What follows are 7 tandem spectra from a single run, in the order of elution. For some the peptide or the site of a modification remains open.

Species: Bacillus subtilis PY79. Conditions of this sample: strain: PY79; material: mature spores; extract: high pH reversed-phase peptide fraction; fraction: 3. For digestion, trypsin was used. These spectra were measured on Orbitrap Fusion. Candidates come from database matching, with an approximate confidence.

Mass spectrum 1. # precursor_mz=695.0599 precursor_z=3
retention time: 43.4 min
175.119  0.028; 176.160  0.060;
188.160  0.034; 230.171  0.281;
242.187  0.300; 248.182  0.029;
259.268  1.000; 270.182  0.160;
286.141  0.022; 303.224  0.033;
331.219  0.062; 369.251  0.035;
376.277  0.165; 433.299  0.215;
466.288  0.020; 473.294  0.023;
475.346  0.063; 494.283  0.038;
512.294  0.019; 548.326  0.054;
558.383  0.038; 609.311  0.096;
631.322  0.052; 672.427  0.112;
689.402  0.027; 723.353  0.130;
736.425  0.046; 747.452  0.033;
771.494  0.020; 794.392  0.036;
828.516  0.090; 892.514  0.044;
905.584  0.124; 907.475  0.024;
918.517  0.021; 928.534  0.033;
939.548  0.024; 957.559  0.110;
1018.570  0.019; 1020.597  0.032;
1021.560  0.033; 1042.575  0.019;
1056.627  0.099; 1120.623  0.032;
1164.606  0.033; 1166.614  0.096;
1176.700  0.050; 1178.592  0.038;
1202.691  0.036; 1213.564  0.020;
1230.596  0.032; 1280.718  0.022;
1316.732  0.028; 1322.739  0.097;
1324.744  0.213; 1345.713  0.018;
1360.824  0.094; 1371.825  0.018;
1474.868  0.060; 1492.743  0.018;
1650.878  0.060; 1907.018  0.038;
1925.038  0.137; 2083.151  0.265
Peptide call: [TMT6plex]-TYN[Deamidated]NAIGVDK[TMT6plex]N[Deamidated]GK[TMT6plex]
Posterior probability: 98%
Mass error: +0.6 ppm
Explained intensity: 33%
Fragment annotation:
- tag ion, 230.17
- internal IGV, 270.18
- a_1+, 303.22
- b_1+, 331.22
- y_1+, 376.28
- y_2+, 433.30
- a_2+, 466.29
- b_2+, 494.28
- y_3+, 548.33
- b_3+, 609.31
- b_4+, 723.35
- b_5+, 794.39
- y_4+, 905.58
- b_6+, 907.48
- y_7+, 1176.70
- b_9+, 1178.59
- y_9+, 1360.82
- y_10+, 1474.87
- b_11+, 1650.88

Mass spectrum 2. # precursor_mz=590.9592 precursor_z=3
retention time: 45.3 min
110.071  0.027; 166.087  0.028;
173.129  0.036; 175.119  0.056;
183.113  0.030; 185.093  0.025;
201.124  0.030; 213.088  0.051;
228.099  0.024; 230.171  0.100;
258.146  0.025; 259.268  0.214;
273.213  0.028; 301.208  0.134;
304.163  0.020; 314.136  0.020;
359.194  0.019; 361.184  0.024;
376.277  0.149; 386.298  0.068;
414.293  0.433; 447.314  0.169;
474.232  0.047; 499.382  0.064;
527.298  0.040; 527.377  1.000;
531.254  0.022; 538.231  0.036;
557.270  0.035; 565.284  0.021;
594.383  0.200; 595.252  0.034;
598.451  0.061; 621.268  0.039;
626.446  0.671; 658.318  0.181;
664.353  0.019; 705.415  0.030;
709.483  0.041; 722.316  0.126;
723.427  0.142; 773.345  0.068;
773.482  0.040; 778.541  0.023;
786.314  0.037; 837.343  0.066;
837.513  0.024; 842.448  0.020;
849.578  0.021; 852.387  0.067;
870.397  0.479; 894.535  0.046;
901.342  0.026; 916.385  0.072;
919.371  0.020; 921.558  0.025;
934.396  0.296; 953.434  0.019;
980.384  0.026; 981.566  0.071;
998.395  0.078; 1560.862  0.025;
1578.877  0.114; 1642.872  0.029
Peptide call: [TMT6plex]-AILVM[Oxidation]PDTM[Dioxidation]SMER
Posterior probability: 50%
Also possible: [TMT6plex]-AILVM[Oxidation]PDTMSM[Dioxidation]ER (prob. 40%)
Localization is not certain.
Fragment annotation (first sequence):
- y_1+, 175.12
- internal PD-CO, 185.09
- internal PD, 213.09
- tag ion, 230.17
- a_1+, 273.21
- b_1+, 301.21
- y_2+, 304.16
- internal PDT, 314.14
- a_2+, 386.30
- b_2+, 414.29
- a_3+, 499.38
- b_3+, 527.38
- a_4+, 598.45
- b_4+, 626.45
- b_5-CH4SO+, 709.48
- b_5+, 773.48
- y_6+, 786.31
- y_7+, 901.34
- b_7-CH4SO+, 921.56
- y_8-H2O+, 980.38
- y_8+, 998.40

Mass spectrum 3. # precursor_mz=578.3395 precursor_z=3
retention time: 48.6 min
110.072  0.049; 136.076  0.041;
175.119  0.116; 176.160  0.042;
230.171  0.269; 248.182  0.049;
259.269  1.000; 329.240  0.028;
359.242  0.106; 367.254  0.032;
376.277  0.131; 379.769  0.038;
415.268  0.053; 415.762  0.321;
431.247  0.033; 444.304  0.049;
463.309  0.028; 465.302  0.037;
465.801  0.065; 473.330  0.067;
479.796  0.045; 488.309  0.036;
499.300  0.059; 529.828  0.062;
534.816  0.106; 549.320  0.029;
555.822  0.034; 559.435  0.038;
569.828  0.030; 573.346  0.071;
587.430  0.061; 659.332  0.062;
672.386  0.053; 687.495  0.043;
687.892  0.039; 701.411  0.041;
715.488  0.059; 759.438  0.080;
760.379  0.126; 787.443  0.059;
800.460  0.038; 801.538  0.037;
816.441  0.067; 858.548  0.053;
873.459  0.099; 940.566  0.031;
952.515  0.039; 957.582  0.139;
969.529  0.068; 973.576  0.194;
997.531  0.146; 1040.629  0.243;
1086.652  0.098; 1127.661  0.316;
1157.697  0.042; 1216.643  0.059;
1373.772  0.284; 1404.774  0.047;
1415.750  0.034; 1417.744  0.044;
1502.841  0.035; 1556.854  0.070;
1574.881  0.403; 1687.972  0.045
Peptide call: [TMT6plex]-VGK[TMT6plex]DDIATDIAR picked at isotope +1
Posterior probability: 99%
Explained intensity: 20%
Fragment annotation:
- y_1+, 175.12
- tag ion, 230.17
- b_1+, 329.24
- y_3+, 359.24
- y_7+, 759.44
- b_4+, 858.55
- b_5+, 973.58
- b_6+, 1086.65
- b_7+, 1157.70
- b_9+, 1373.77

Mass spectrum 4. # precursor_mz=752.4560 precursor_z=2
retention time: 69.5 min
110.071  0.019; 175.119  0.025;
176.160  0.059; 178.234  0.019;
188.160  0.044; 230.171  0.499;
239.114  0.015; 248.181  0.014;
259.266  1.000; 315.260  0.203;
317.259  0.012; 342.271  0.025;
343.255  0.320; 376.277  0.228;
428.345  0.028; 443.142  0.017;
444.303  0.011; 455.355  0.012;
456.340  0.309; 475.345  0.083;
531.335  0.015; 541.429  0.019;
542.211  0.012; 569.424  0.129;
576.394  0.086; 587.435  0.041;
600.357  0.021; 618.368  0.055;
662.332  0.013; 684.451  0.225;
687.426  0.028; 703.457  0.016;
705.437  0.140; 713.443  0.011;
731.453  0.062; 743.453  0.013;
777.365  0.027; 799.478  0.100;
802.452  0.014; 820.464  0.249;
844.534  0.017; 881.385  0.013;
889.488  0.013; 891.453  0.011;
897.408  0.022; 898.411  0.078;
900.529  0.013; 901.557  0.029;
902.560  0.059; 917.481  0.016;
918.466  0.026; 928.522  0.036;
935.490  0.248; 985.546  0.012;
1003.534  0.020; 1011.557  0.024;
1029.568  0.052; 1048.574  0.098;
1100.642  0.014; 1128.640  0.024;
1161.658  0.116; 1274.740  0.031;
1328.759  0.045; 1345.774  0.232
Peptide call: [TMT6plex]-ILLN[Deamidated]DETVK[TMT6plex]
Posterior probability: 99%
Mass error: +0.9 ppm
Explained intensity: 61%
Fragment annotation:
- tag ion, 230.17
- a_1+, 315.26
- b_1+, 343.26
- y_1+, 376.28
- a_2+, 428.35
- b_2+, 456.34
- y_2+, 475.35
- a_3+, 541.43
- b_3+, 569.42
- y_3+, 576.39
- b_4+, 684.45
- y_4-H2O+, 687.43
- y_4+, 705.44
- prec-H2O++, 743.45
- b_5+, 799.48
- y_5-H2O+, 802.45
- y_5+, 820.46
- a_6+, 900.53
- y_6-H2O+, 917.48
- y_6-NH3+, 918.47
- b_6+, 928.52
- y_6+, 935.49
- b_7-H2O+, 1011.56
- b_7+, 1029.57
- y_7+, 1048.57
- a_8+, 1100.64
- b_8+, 1128.64
- y_8+, 1161.66

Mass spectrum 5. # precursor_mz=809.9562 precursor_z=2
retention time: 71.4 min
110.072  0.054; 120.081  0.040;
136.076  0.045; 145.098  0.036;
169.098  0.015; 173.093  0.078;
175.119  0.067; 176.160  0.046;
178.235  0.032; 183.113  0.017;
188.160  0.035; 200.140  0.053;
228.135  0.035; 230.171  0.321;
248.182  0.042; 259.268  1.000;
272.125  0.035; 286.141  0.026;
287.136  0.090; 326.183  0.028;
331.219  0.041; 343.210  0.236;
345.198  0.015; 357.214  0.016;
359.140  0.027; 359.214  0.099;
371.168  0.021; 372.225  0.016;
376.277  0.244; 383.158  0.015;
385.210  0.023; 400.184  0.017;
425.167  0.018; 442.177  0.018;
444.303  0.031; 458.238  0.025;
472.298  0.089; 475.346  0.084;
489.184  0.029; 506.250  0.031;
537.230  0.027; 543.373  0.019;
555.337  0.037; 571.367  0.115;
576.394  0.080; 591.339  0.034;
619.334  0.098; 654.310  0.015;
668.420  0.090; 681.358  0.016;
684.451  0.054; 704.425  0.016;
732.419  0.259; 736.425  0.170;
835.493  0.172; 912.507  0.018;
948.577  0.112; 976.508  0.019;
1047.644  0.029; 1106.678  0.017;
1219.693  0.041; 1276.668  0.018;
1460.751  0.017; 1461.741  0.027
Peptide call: TANIGDVIVC[Carbamidomethyl]TVK[TMT6plex]
Posterior probability: 99%
Mass error: +1.0 ppm
Explained intensity: 34%
Fragment annotation:
- a_2+, 145.10
- b_2+, 173.09
- tag ion, 230.17
- internal GDV, 272.13
- internal IGD, 286.14
- b_3+, 287.14
- y_1+, 376.28
- internal IGDV, 385.21
- internal NIGD, 400.18
- y_2+, 475.35
- y_3+, 576.39
- b_7-NH3+, 654.31
- y_4+, 736.43
- y_5+, 835.49
- y_6+, 948.58
- y_7+, 1047.64
- y_9+, 1219.69

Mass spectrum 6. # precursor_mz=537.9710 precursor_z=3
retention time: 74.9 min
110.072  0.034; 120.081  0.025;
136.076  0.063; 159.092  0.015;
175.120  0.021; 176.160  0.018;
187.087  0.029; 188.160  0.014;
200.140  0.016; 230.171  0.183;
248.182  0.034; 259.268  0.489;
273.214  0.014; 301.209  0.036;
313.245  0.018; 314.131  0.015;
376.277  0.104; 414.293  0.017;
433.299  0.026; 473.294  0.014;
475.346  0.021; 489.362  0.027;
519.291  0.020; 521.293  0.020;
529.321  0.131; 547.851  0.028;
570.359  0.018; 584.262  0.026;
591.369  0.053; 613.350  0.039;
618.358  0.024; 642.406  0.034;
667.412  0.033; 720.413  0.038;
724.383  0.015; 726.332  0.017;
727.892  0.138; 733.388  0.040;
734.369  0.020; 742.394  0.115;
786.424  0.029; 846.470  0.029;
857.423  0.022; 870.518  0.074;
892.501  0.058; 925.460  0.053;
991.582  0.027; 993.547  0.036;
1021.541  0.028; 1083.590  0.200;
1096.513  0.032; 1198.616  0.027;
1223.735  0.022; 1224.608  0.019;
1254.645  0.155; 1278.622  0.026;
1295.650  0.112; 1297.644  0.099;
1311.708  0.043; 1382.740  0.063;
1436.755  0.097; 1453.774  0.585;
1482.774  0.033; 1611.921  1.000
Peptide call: [TMT6plex]-AIDLIDEAGSK[TMT6plex] plus a sodium ion in place of a proton (+21.982 Da), site not determined
Posterior probability: 80%
Also possible: [TMT6plex]-AIDLLDEAGSK[TMT6plex], carrying a sodium ion in place of a proton (+21.982 Da) at an undetermined site (prob. 10%)
The I/L forms fit the peaks equally well.
Fragment annotation (first sequence):
- tag ion, 230.17
- a_1+, 273.21
- b_1+, 301.21
- y_1+, 376.28
- b_2+, 414.29
- b_3+, 529.32
- y_4+, 591.37
- b_4+, 642.41
- y_5-H2O+, 724.38
- y_5+, 742.39
- y_6+, 857.42
- b_6+, 870.52
- a_7+, 993.55
- b_7+, 1021.54
- y_8+, 1083.59
- y_9+, 1198.62
- y_10+, 1311.71

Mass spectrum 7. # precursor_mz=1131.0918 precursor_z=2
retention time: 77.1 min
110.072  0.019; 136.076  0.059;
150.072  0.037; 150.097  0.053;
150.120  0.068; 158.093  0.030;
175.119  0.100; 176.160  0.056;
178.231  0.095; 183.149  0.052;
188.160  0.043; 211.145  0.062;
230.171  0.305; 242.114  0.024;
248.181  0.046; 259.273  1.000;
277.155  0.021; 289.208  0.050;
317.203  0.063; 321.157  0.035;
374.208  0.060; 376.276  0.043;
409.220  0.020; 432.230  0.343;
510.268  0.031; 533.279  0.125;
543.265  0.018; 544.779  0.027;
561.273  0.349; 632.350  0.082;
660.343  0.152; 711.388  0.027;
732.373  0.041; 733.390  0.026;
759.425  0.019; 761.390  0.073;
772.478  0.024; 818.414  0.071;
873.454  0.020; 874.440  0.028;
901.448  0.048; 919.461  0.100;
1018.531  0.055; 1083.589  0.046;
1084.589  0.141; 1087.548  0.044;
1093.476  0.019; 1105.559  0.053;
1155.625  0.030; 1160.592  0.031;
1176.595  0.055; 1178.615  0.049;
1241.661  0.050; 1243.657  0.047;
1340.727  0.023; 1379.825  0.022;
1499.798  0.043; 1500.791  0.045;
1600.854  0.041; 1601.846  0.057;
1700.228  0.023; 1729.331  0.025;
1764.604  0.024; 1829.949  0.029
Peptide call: [TMT6plex]-SDEVTGTVSAPIYLSTAYR picked at isotope +2
Posterior probability: 99%
Explained intensity: 56%
Fragment annotation:
- Imm-Y, 136.08
- y_1-NH3+, 158.09
- y_1+, 175.12
- internal PI-CO, 183.15
- internal PI, 211.15
- tag ion, 230.17
- internal IY, 277.16
- a_1+, 289.21
- b_1+, 317.20
- y_2-NH3+, 321.16
- internal PIY, 374.21
- y_3+, 409.22
- b_2+, 432.23
- y_4+, 510.27
- a_3+, 533.28
- b_3-H2O+, 543.27
- b_3+, 561.27
- a_4+, 632.35
- b_4+, 660.34
- a_5+, 733.39
- b_5+, 761.39
- b_6+, 818.41
- y_7+, 873.45
- b_7-H2O+, 901.45
- b_7+, 919.46
- b_8+, 1018.53
- y_9+, 1083.59
- y_9+ isotope, 1084.59
- b_9-H2O+, 1087.55
- b_9+, 1105.56
- b_10+, 1176.60
- y_11+, 1241.66
- y_12+, 1340.73